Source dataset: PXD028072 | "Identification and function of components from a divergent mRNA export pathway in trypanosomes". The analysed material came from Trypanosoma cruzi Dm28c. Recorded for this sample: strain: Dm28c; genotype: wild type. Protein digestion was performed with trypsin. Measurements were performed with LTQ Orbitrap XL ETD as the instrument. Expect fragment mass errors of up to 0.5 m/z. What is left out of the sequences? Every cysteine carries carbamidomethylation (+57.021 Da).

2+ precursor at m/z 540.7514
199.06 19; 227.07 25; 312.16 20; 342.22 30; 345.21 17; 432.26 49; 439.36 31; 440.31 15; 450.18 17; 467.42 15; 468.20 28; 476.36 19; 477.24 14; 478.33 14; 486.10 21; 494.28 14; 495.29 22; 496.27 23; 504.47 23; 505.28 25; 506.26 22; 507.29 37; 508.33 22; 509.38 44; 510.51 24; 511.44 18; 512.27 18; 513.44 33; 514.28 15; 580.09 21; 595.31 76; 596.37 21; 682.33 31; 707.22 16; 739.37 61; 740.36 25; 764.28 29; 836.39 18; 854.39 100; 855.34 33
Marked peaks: 345.21 y3 +AVR, 432.26 y4 +S, 595.31 y5 +Y, 682.33 y6 +S, 739.37 y7 +G, 854.39 y8 +D, 227.07 b2 +[+26.0157]-EA, 342.22 b3 +D, 486.10 b5 +GS, 836.39 y8-H2O, 468.20 b5-H2O, 199.06 a2, 596.37 y5 isotope, 740.36 y7 isotope, 855.34 y8 isotope
Top hit: [+26.0157]-EADGSYSAVR
Certainty: high, 85%
Modified residues: an acetaldehyde adduct on the N-terminus; Precursor mass error: -0.1 ppm; Intensity explained: 50%; Bonds covered: 6 of 9; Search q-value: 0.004